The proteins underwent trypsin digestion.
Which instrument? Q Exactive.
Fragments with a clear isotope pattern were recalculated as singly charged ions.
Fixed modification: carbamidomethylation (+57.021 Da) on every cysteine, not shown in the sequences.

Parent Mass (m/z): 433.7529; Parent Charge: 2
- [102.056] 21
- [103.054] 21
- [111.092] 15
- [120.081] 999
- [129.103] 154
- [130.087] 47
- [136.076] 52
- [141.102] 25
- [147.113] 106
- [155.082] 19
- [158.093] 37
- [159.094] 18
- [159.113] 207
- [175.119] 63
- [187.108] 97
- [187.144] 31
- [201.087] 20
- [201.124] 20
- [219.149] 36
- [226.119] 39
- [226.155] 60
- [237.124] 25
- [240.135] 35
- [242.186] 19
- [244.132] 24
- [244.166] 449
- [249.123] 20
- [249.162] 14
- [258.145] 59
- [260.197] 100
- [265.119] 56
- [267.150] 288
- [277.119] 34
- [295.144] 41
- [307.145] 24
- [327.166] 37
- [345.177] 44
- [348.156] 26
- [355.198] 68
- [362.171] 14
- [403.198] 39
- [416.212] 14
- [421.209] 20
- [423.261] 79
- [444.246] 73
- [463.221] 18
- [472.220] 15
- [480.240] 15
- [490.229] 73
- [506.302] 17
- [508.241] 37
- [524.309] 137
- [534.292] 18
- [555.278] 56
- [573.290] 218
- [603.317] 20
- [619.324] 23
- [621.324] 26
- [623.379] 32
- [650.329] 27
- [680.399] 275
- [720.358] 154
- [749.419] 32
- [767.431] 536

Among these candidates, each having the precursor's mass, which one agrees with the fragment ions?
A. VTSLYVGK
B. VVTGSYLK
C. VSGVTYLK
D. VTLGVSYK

(C)
b and y ions matched: 3 for A, 5 for B, 10 for C and 3 for D.

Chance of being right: 0.99
Interpreted peaks: 147.113 [y1], 260.197 [y2], 423.261 [y3], 524.309 [y4], 623.379 [y5], 680.399 [y6], 767.431 [y7], 187.108 [b2], 244.132 [b3], 444.246 [b5], 129.103 [y1-18], 130.087 [y1-17], 242.186 [y2-18], 506.302 [y4-18], 749.419 [y7-18], 226.119 [b3-18], 159.113 [a2], 240.135 [internal GVT-18], 258.145 [internal GVT], 345.177 [internal SGVT], 421.209 [internal GVTY], 136.076 [Imm-Y]